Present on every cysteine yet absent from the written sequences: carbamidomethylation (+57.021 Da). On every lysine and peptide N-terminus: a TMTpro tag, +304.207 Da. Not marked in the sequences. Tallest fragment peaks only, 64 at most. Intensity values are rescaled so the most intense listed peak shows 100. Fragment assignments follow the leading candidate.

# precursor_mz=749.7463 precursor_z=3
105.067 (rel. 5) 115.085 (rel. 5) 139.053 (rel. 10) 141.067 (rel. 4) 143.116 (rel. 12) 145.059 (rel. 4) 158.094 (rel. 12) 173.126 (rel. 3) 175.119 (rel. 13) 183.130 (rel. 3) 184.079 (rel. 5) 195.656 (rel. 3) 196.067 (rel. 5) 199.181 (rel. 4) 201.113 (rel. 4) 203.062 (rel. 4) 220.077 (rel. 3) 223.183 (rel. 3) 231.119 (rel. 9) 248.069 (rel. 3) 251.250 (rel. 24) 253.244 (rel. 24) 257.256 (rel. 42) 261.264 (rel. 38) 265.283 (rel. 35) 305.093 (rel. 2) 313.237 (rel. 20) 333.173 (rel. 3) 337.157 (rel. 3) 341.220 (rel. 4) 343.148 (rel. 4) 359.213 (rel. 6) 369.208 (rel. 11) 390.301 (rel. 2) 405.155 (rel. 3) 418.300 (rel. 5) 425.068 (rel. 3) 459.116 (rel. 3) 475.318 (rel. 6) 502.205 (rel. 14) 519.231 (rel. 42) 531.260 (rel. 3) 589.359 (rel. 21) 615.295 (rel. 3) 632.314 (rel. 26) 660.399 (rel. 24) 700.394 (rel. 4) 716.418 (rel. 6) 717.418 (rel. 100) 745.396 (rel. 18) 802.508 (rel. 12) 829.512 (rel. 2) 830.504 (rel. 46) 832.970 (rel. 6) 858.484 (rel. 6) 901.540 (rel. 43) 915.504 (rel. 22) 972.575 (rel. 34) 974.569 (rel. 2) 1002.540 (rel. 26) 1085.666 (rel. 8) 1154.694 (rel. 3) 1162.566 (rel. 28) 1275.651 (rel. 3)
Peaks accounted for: 175.119 -> y1+ +R; 519.231 -> y4+ +PSC; 632.314 -> y5+ +L; 745.396 -> y6+ +L; 858.484 -> y7+ +L; 915.504 -> y8+ +G; 1002.540 -> y9+ +S; 1162.566 -> y10+ +C; 1275.651 -> y11+ +L; 418.300 -> b1+ +L; 475.318 -> b2+ +G; 589.359 -> b3+ +N; 660.399 -> b4+ +A; 717.418 -> b5+ +G; 830.504 -> b6+ +I; 901.540 -> b7+ +A; 972.575 -> b8+ +A; 1085.666 -> b9+ +L; 158.094 -> y1-NH3+; 405.155 -> y3-NH3+; 502.205 -> y4-NH3+; 615.295 -> y5-NH3+; 700.394 -> b5-NH3+; 390.301 -> a1+; 802.508 -> a6+; 145.059 -> int. SG; 248.069 -> int. CS; 305.093 -> int. CSG
Top candidate: LGNAGIAALCSGLLLPSCR
Probability: 99%
Modifications: only the fixed ones; Molecular formula: C90[13C]7H168N26[15N]2O28S2; Mass error: -1.3 ppm; Bond coverage: 16 of 18; Protein: Ribonuclease inhibitor (Rnh1, A0A061IDQ0); Residues: 272-290; Protein's organism: Cricetulus griseus; Neutral mass: 2246.217 Da; Order not shown by the fragments: P16-C18

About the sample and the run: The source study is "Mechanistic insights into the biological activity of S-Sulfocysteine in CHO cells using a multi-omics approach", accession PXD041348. Sample: Cricetulus griseus. The peptides come from proteins digested with trypsin. Instrument used: timsTOF Pro.